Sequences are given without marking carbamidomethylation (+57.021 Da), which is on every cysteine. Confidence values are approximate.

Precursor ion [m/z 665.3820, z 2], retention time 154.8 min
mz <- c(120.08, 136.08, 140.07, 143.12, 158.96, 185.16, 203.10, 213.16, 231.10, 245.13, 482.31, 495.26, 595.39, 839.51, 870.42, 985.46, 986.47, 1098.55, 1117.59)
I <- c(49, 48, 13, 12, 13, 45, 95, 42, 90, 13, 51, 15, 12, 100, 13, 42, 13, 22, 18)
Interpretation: VLYDPFLPPLR 0.90
PTMs: none
Monoisotopic mass: 1328.7493 Da
Precursor mass error: +0.1 ppm
Fragment annotation: immonium F (120.08), immonium Y (136.08), a2 (185.16), b2 (213.16), int PF (245.13), y4 (482.31), y5 (595.39), y7 (839.51), y9 (1117.59)

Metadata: Species sampled: Mus musculus. The sample: material: whole brain lysate immunoprecipitate; treatment: control IgG IP; extract: gel plug in-gel tryptic digest. Proteolysis: trypsin. Mass spectrometer used: Q Exactive Plus.